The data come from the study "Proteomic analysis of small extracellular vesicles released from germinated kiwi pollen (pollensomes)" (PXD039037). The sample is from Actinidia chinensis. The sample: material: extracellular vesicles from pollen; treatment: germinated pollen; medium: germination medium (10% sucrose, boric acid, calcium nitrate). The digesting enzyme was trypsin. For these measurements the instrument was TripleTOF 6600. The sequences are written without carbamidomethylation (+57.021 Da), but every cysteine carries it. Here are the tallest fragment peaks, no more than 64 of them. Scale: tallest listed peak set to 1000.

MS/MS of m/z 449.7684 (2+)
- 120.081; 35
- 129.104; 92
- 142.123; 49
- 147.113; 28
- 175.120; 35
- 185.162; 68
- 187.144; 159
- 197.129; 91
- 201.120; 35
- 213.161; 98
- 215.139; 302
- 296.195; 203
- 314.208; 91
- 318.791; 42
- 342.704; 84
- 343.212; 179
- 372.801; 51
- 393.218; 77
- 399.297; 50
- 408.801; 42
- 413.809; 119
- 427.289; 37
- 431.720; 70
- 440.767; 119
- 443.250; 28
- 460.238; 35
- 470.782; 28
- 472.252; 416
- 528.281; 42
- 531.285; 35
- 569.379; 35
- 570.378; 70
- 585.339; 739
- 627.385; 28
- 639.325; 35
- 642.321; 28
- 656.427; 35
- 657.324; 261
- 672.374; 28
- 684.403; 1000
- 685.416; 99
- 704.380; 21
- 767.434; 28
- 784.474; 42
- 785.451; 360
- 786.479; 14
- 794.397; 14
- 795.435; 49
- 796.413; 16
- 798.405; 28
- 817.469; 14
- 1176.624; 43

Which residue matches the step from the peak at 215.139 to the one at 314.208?
Peak-to-peak difference 99.069; matches valine (V), residue mass 99.068.

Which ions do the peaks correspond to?
y1	175.120
y3	343.212
y4	472.252
y5	585.339
y6	684.403
y6++	342.704
y7	785.451
b2	215.139
b3	314.208
b4	427.289
y7-H2O	767.434
b2-H2O	197.129
b3-H2O	296.195
a2	187.144
a4	399.297
prec-H2O++	440.767
internal VI	213.161
internal TVIE	443.250

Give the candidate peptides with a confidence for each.
LTVIEAPR
ID confidence: 90%

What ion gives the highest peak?
Peak m/z 684.403 -> y6: the last 6 residues (VIEAPR), charge 1+.

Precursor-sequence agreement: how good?
The calculated m/z is 449.7715, so the error is -6.8 ppm.

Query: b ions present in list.
b2, b3 and b4.